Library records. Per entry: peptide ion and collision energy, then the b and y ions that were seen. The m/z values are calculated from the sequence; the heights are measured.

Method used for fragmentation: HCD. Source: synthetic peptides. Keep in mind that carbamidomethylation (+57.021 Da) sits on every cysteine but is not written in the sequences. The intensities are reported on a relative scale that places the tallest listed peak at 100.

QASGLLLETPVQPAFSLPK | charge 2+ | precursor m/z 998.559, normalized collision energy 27
1083.620 [100] (y10)
1313.710 [60] (y12)
1184.667 [53] (y11)
1426.794 [43] (y13)
759.440 [40] (y7)
244.166 [33] (y2)
913.499 [25] (b9)
570.325 [21] (b6)
457.241 [20] (b5)
1539.878 [19] (y14)
683.409 [16] (b7)
200.103 [15] (b2)
812.451 [14] (b8)
444.282 [13] (y4)
887.499 [9] (y8)
591.350 [9] (y5)
357.250 [7] (y3)
287.135 [7] (b3)
986.567 [6] (y9)
344.156 [5] (b4)
147.113 [3] (y1)

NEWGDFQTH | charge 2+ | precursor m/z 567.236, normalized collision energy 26
890.379 [100] (y7)
704.300 [85] (y6)
156.077 [64] (y1)
244.093 [56] (b2)
430.172 [21] (b3)
532.251 [14] (y4)
257.124 [12] (y2)
445.693 [11] (y7++)
647.278 [9] (y5)
487.194 [4] (b4)
385.183 [2] (y3)
1019.422 [2] (y8)

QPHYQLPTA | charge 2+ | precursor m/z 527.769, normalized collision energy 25
288.155 [100] (y3)
767.383 [80] (b6)
432.722 [19] (b7++)
384.195 [11] (b6++)
483.246 [8] (b8++)
654.299 [8] (b5)
401.239 [8] (y4)
191.103 [7] (y2)
327.653 [3] (b5++)
226.119 [3] (b2)
965.484 [3] (b8)
415.214 [3] (y7++)
526.241 [2] (b4)

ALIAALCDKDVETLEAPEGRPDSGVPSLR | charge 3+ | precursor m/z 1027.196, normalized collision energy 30
1264.108 [100] (y23++)
440.287 [94] (b5)
719.376 [93] (y14++)
298.213 [84] (b3)
715.410 [84] (y7)
185.128 [75] (b2)
369.250 [74] (b4)
1005.019 [71] (y19++)
1184.093 [64] (y22++)
1356.169 [59] (y25++)
1320.650 [58] (y24++)
1391.687 [51] (y26++)
1126.579 [48] (y21++)
1062.532 [46] (y20++)
175.119 [38] (y1)
890.963 [33] (y17++)
955.484 [33] (y18++)
683.857 [33] (y13++)
570.810 [30] (y11++)
553.371 [25] (b6)
927.489 [19] (y9)
472.288 [16] (y4)
1183.089 [16] (b22++)
1071.550 [12] (b10)
1448.229 [11] (y27++)
783.897 [10] (y15++)
1304.650 [10] (b25++)
1170.619 [9] (b11)
840.439 [8] (y16++)
464.248 [4] (y9++)

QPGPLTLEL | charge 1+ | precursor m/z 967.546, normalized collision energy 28
839.487 [100] (y8)
742.435 [74] (y7)
836.451 [66] (b8)
707.409 [52] (b7)
475.276 [40] (y4)

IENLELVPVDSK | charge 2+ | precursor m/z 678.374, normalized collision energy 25
545.293 [100] (y5)
357.177 [43] (b3)
886.488 [36] (y8)
243.134 [32] (b2)
757.445 [32] (y7)
644.361 [31] (y6)
1113.615 [20] (y10)
470.261 [17] (b4)
599.304 [14] (b5)
999.572 [10] (y9)
712.388 [8] (b6)
234.145 [8] (y2)
811.456 [7] (b7)
349.172 [7] (y3)
557.311 [4] (y10++)
1242.658 [3] (y11)
621.832 [2] (y11++)
448.240 [1] (y4)
147.113 [1] (y1)
500.290 [1] (y9++)
1007.577 [1] (b9)
908.509 [1] (b8)
1122.604 [1] (b10)
1209.636 [1] (b11)
443.748 [1] (y8++)

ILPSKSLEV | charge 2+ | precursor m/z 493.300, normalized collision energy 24
380.216 [100] (y7++)
759.425 [95] (y7)
227.175 [30] (b2)
436.758 [3] (y8++)
662.372 [2] (y6)
118.086 [2] (y1)
575.340 [1] (y5)
868.514 [1] (b8)
247.129 [1] (y2)
872.509 [1] (y8)
739.471 [1] (b7)

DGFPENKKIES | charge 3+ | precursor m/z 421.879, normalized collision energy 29
472.756 [100] (y8++)
546.290 [11] (y9++)
106.050 [8] (y1)
574.801 [7] (y10++)
718.409 [5] (y6)
173.056 [4] (b2)
847.452 [3] (y7)
476.271 [3] (y4)
424.230 [2] (y7++)
604.366 [2] (y5)
359.708 [2] (y6++)
944.505 [2] (y8)
579.793 [2] (b10++)
235.092 [1] (y2)
320.124 [1] (b3)
348.177 [1] (y3)

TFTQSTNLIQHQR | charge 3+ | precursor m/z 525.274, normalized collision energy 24
663.350 [100] (y11++)
548.797 [19] (y9++)
249.123 [16] (b2)
612.826 [10] (y10++)
568.295 [6] (y4)
736.884 [4] (y12++)
681.379 [3] (y5)
505.281 [3] (y8++)
440.236 [3] (y3)
350.171 [2] (b3)
1096.586 [2] (y9)
303.178 [1] (y2)
454.757 [1] (y7++)
908.506 [1] (y7)
284.651 [1] (y4++)
397.735 [1] (y6++)

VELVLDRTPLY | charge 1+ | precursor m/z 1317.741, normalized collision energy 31
649.367 [100] (y5)
1089.630 [41] (y9)
825.483 [39] (b7)
342.202 [29] (b3)
926.531 [24] (b8)
441.271 [21] (b4)
229.118 [13] (b2)
1136.667 [12] (b10)
392.218 [12] (y3)
493.266 [7] (y4)
554.355 [6] (b5)
764.394 [5] (y6)
669.382 [4] (b6)
877.478 [4] (y7)
976.546 [2] (y8)
295.165 [1] (y2)

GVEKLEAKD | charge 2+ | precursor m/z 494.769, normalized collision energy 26
727.398 [100] (b7)
832.441 [93] (y7)
656.361 [66] (b6)
157.097 [63] (b2)
333.177 [58] (y3)
416.724 [52] (y7++)
703.398 [48] (y6)
575.304 [46] (y5)
262.140 [34] (y2)
428.250 [30] (b8++)
462.219 [24] (y4)
527.319 [22] (b5)
286.140 [12] (b3)
134.045 [12] (y1)
466.258 [11] (y8++)
414.235 [8] (b4)
352.203 [7] (y6++)
855.493 [4] (b8)

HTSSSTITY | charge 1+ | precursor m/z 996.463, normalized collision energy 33
239.114 [100] (b2)
714.342 [49] (b7)
601.258 [39] (b6)
413.178 [24] (b4)
815.389 [20] (b8)
500.210 [19] (b5)
326.146 [13] (b3)
283.129 [9] (y2)
859.404 [2] (y8)

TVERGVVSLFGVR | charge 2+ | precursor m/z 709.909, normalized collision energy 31
545.330 [100] (y10++)
175.119 [88] (y1)
933.552 [83] (y9)
486.267 [44] (b4)
777.462 [40] (y7)
678.393 [36] (y6)
1145.631 [36] (b11)
1244.700 [32] (b12)
201.123 [32] (b2)
941.541 [25] (b9)
1088.610 [22] (b10)
876.530 [17] (y8)
741.425 [15] (b7)
478.277 [14] (y4)
828.457 [13] (b8)
331.209 [12] (y3)
609.851 [12] (y11++)
591.361 [10] (y5)
642.357 [9] (b6)
573.319 [7] (b11++)
274.187 [7] (y2)

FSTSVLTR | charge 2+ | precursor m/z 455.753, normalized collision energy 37
676.399 [100] (y6)
763.431 [84] (y7)
575.351 [82] (y5)
389.251 [67] (y3)
488.319 [48] (y4)
175.119 [47] (y1)
276.167 [24] (y2)
235.108 [22] (b2)
244.663 [1] (y4++)